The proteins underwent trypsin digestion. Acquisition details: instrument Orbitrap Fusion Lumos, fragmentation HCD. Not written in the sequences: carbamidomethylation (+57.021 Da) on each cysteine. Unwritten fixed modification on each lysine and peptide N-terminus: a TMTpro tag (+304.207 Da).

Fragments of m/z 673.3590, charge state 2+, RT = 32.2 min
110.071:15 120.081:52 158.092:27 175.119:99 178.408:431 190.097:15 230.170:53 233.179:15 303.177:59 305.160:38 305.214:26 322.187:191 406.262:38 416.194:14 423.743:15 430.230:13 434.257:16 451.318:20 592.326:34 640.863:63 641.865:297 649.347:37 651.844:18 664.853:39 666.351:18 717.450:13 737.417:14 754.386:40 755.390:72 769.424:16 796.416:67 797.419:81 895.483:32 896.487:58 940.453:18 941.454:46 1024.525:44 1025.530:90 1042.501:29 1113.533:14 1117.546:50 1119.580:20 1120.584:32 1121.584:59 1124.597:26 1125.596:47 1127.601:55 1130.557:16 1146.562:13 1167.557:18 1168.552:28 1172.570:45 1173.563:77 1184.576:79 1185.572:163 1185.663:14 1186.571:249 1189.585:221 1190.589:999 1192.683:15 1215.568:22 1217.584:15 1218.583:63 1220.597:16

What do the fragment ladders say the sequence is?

Converting the precursor at m/z 673.3590 (2+) to neutral mass gives 1344.703 Da.

y ions read from the C-terminal end; the starting point is water plus a proton (19.018):
y1 175.119: +156.101 = R
y2 322.187: +147.068 = F
y(n) 754.386: +432.199 = an unread stretch
y(n) 940.453: +186.067 = perhaps W, or A + D, or E + G (order unknown)
Difference between MH+ and the last y ion: 405.26 = T with the terminal +304.21

b ladder as read from the N-terminus, with a proton (1.007) as the base:
b1 406.262: +405.255 = T with the terminal +304.21
b(n) 592.326: +186.064 = perhaps W, or A + D, or E + G (order unknown)
b(n) 649.347: +57.021 = G
b(n) 796.416: +147.069 = F
b(n) 895.483: +99.067 = V
b(n) 1024.525: +129.042 = E
Spacing between the final b ion and MH+ minus water: 303.18 = perhaps F + R (order unknown)

Sequence with mass gaps: T[gap 186.064]GFVEFR.

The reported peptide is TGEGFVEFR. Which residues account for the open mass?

- GE: calculated 186.064, observed 186.064
Its calculated mass is 1344.700 Da, and the precursor gives 1344.703.

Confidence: confident, 99%
Interpreted peaks:
F immonium	120.081
y1-NH3	158.092
y1	175.119
y2-NH3	305.160
cleaved tag	305.214
y2	322.187
b1	406.262
b3	592.326
b4	649.347
y6	754.386
b5	796.416
b6	895.483
y8	940.453
b7	1024.525